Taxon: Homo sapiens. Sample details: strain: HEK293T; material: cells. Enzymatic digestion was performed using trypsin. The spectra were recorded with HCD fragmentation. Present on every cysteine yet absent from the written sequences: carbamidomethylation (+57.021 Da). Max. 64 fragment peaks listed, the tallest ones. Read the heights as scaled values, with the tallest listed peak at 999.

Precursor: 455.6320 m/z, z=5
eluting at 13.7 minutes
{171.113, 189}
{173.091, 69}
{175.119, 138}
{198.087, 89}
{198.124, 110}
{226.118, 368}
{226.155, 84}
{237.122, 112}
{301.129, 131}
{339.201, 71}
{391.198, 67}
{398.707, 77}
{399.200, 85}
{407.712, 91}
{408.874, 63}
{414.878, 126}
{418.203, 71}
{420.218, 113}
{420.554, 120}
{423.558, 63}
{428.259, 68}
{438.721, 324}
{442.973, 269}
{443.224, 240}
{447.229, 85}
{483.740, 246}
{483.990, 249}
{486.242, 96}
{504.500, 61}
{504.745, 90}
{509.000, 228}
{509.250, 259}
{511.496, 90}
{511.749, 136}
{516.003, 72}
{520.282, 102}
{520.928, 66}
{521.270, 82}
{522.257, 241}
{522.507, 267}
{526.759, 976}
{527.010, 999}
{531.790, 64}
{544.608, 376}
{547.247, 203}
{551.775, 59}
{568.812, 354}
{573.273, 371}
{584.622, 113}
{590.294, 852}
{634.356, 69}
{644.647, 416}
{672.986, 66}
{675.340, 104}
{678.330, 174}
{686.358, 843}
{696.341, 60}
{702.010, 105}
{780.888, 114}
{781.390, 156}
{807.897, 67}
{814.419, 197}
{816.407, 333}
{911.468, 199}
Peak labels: b2 = 171.113, y1 = 175.119, y3 = 418.203, y12+++ = 520.928, y8-NH3++ = 522.257, y13+++ = 544.608, y4 = 547.247, y14+++ = 590.294, y15+++ = 644.647, y5 = 675.340, y16+++ = 678.330, b7-H2O = 696.341, y17+++ = 702.010, y12++ = 780.888, y12++ M+1 = 781.390, y13-NH3++ = 807.897, y13++ = 816.407
Proposed sequence: AVATYHANTEREQKKENER [99%]
Modified residues: none
Calculated mass: 2273.1149 Da
Precursor mass error: +3.8 ppm
Explained intensity: 29%
From protein: SWI/SNF-related matrix-associated actin-dependent regulator of chromatin subfamily A member 4 (SMARCA4, P51532)
Location: 503-521
Taxon: Homo sapiens